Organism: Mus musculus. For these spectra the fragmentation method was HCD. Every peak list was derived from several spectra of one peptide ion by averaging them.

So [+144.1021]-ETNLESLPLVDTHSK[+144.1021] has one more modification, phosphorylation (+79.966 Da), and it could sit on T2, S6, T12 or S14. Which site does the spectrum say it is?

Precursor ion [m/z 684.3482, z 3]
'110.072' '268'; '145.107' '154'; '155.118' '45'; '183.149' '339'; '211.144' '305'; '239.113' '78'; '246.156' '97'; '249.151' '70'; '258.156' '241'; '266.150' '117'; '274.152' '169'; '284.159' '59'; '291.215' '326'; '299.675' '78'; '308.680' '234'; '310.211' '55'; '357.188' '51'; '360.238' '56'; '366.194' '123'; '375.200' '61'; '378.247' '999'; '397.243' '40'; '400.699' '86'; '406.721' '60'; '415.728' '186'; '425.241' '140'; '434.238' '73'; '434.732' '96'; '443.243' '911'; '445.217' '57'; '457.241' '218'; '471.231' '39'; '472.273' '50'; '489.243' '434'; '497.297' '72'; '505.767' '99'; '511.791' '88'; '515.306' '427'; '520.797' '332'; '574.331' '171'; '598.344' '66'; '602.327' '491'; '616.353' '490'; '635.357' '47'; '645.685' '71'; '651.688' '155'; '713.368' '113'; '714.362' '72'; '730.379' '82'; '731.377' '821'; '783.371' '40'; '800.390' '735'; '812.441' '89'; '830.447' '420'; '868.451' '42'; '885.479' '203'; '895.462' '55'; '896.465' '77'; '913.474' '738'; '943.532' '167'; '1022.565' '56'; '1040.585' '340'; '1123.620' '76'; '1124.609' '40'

Checked against b2 at 375.200, b3 at 489.243 and b4 at 602.327: S6 fits, no fit for T2. Modification at S6 explains y4 at 616.353, y6 at 830.447 and y8 at 1040.585; modification at T12 does not. Judged by y2 at 378.247, y3 at 515.306 and y4 at 616.353, the fit is to S6 and not to S14. Modification site S6, peptide [+144.1021]-ETNLES[+79.9663]LPLVDTHSK[+144.1021].

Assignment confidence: near certain, 99%
What each peak is: 378.247 -> y2 | 913.474 -> b7-H3PO4 | 800.390 -> b6-H3PO4 | 602.327 -> b4 | 616.353 -> y4 | 489.243 -> b3 | 515.306 -> y3 | 830.447 -> y6 | 1040.585 -> y8 | 183.149 -> internal-LP-CO | 520.797 -> y8++ | 291.215 -> y1 | 211.144 -> internal-LP | 110.072 -> imm H | 258.156 -> y3++ | 308.680 -> y4++ | 415.728 -> y6++ | 574.331 -> a4 | 274.152 -> b1 | 943.532 -> y7 | 651.688 -> precursor-H3PO4+++ | 145.107 -> intact tag | 425.241 -> internal-PLVD | 366.194 -> y5++ | 246.156 -> a1 | 812.441 -> y6-H2O | 511.791 -> y8-H2O++ | 239.113 -> internal-TH | 299.675 -> y4-H2O++ | 1123.620 -> b9-H3PO4 | 497.297 -> y3-H2O | 249.151 -> y3-H2O++ | 598.344 -> y4-H2O | 375.200 -> b2 | 406.721 -> y6-H2O++ | 360.238 -> y2-H2O | 310.211 -> internal-PLV | 357.188 -> b2-H2O | 472.273 -> y7++ | 1124.609 -> b9-H3PO4 isotope | 471.231 -> b3-H2O